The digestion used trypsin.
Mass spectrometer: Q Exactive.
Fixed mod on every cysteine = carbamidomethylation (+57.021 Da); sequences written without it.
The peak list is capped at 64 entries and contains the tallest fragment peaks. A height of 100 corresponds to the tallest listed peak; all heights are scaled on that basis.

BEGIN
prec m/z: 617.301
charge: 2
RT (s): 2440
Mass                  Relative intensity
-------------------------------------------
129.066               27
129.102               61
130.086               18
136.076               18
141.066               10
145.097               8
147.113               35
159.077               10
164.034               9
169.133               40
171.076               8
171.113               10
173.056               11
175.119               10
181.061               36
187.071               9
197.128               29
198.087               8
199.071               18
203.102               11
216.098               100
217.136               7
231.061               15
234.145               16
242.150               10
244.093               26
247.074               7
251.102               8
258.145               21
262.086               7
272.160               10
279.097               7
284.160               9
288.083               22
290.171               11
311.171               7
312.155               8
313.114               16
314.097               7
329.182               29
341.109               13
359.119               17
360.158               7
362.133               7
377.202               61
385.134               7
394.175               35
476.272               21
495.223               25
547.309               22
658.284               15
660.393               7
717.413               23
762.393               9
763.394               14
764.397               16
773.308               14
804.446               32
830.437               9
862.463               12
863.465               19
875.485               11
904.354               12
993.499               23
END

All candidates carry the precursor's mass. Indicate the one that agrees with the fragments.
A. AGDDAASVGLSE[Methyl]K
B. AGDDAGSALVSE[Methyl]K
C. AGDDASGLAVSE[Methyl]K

AGDDASGLAVSE[Methyl]K (C).

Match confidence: strong, 90%
Peak identities: 129.07 is b2, 129.10 is y1-H2O, 130.09 is y1-NH3, 147.11 is y1, 216.10 is a3, 242.15 is GLA internal, 244.09 is b3, 258.15 is SGL internal, 272.16 is y2-H2O, 288.08 is GDD internal, 290.17 is y2, 329.18 is ASGL internal, 341.11 is b4-H2O, 359.12 is b4, 377.20 is y3, 476.27 is y4, 547.31 is y5, 660.39 is y6, 717.41 is y7, 804.45 is y8, 875.49 is y9